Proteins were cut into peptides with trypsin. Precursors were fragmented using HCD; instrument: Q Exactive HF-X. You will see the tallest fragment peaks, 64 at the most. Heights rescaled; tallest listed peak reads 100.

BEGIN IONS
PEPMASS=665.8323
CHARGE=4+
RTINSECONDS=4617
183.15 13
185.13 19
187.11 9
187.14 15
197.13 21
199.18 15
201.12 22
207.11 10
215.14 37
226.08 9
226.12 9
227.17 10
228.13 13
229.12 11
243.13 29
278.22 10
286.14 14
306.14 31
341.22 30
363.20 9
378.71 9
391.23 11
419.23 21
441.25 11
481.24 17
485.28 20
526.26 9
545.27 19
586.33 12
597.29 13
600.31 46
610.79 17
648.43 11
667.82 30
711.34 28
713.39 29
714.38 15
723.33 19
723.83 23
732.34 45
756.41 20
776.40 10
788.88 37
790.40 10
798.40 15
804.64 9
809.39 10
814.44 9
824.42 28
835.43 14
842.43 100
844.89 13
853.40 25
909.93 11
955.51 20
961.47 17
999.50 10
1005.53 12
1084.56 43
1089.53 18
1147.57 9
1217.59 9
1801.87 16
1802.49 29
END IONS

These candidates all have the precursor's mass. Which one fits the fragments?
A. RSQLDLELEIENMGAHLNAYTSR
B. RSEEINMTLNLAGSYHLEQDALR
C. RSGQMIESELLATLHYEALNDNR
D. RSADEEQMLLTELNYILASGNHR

Choose A, RSQLDLELEIENMGAHLNAYTSR. Matched b and y ions by option: 21 for A, 0 for B, 0 for C and 1 for D.

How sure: 99%
Explained peaks: 363.20 y3, 526.26 y4, 597.29 y5, 711.34 y6, 824.42 y7, 961.47 y8, 481.24 y8^2, 1089.53 y10, 545.27 y10^2, 610.79 y11^2, 667.82 y12^2, 732.34 y13^2, 788.88 y14^2, 853.40 y15^2, 909.93 y16^2, 485.28 b4, 600.31 b5, 713.39 b6, 842.43 b7, 955.51 b8, 1084.56 b9, 723.33 y13-H2O^2, 723.83 y13-NH3^2, 844.89 y15-NH3^2, 1801.87 y16-NH3, 814.44 a7, 201.12 int(LD-CO), 215.14 int(LE-CO), 228.13 int(LN), 229.12 int(LD), 243.13 int(LE)